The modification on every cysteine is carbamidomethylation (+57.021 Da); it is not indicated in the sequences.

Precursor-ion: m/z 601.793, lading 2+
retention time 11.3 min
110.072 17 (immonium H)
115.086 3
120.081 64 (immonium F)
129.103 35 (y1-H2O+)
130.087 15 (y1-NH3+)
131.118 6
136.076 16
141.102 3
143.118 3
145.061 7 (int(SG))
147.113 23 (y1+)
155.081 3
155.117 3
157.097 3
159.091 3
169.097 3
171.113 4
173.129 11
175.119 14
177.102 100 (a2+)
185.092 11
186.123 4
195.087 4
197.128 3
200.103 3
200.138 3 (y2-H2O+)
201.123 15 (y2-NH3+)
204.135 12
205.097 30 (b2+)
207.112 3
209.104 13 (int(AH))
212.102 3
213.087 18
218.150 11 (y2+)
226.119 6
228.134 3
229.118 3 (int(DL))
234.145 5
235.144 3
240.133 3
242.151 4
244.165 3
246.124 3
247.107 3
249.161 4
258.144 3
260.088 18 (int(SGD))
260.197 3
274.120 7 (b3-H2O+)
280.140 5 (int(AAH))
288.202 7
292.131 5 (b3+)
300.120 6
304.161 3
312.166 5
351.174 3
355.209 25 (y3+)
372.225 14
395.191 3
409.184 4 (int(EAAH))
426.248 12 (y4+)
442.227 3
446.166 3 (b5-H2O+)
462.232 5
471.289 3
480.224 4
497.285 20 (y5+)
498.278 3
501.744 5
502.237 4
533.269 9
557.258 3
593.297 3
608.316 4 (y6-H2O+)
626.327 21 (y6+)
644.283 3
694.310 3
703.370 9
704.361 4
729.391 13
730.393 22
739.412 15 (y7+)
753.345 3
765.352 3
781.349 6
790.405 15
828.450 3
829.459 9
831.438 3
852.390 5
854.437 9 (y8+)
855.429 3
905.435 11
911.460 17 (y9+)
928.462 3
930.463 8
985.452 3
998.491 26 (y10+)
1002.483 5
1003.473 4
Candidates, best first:
#1 GFSGDLEAAHAK, 99%
Intensity explained: 57%; Backbone bonds with an ion: 10 of 11; Observed mass: 1201.571 Da

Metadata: Peptides were produced with trypsin as the protease. Note that the instrument was Q Exactive.